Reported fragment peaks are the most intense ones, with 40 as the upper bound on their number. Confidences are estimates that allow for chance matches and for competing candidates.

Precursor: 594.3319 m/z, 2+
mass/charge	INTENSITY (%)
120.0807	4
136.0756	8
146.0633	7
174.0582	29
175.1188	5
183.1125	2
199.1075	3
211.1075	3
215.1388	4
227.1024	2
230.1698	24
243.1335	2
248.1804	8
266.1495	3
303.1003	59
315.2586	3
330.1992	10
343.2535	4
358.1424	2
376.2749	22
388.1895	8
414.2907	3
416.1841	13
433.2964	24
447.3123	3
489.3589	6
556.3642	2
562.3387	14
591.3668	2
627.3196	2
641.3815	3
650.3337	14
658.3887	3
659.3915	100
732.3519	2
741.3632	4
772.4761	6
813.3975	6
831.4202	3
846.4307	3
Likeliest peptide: (+42.01)-MEIIPEGK(+229.16) [99%]
Modifications: acetylation on the N-terminus and a TMT 6/10/11-plex tag on K8; Molecular formula: C50[13C]4H91N10[15N]O16S; Calculated monoisotopic mass: 1186.6471 Da; Explained intensity: 78%; Protein match: RE58324p (anon-WO02059370.23, Q9VR30); Position in protein: 1-8; Taxon: Drosophila melanogaster
Matched peaks: 146.0633 -> a1, 174.0582 -> b1, 199.1075 -> internal PE-CO, 215.1388 -> internal EI-CO, 227.1024 -> internal PE, 230.1698 -> cleaved tag, 243.1335 -> internal EI, 303.1003 -> b2, 330.1992 -> y4(2+), 376.2749 -> y1, 388.1895 -> a3, 416.1841 -> b3, 433.2964 -> y2, 562.3387 -> y3, 641.3815 -> y4-H2O, 659.3915 -> y4, 772.4761 -> y5

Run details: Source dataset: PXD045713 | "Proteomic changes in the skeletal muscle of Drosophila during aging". Sample species: Drosophila melanogaster. Sample conditions: run type: fraction series; strain: w1118; material: thorax (skeletal muscle), male; mixed conditions: age 1 week and 8 weeks; fraction: 6. Digestion was done with trypsin. MS instrument: Orbitrap Fusion | fragmentation: HCD.